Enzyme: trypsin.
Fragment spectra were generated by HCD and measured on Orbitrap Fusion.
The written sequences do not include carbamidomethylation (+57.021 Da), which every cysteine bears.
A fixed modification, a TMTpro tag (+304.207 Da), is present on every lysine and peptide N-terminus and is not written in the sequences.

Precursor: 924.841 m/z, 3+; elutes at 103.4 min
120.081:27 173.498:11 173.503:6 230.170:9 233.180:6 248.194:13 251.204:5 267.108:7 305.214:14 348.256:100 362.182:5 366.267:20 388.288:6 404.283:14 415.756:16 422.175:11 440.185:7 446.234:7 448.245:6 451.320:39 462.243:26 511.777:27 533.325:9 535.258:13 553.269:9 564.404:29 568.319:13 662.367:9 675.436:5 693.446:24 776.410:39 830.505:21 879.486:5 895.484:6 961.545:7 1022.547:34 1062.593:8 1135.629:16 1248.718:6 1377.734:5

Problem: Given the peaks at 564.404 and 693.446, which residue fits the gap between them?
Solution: The peaks are 129.042 apart, matching glutamate (E) with residue mass 129.043.

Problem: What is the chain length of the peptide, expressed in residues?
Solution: Residue count: 18.

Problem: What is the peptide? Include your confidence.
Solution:
- VEENFVILFSDLTMHELK [0.99]

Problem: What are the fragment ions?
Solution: 451.320 y1, 564.404 y2, 693.446 y3, 830.505 y4, 415.756 y4^2, 961.545 y5, 1062.593 y6, 1377.734 y9, 404.283 b1, 533.325 b2, 662.367 b3, 776.410 b4, 1022.547 b6, 1135.629 b7, 1248.718 b8, 675.436 y3-H2O, 267.108 int. HE, 120.081 immonium F, 305.214 tag ion

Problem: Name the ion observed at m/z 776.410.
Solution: The signal at m/z 776.410 corresponds to b4, namely the first 4 residues (VEEN), charge 1+.

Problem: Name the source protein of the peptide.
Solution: Transcription elongation factor SPT5 (Supt5h, A0A8I5ZR84), residues 494 to 511.

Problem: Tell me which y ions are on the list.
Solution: y1, y2, y3, y4, y5, y6 and y9.

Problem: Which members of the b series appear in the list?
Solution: b1, b2, b3, b4, b6, b7 and b8.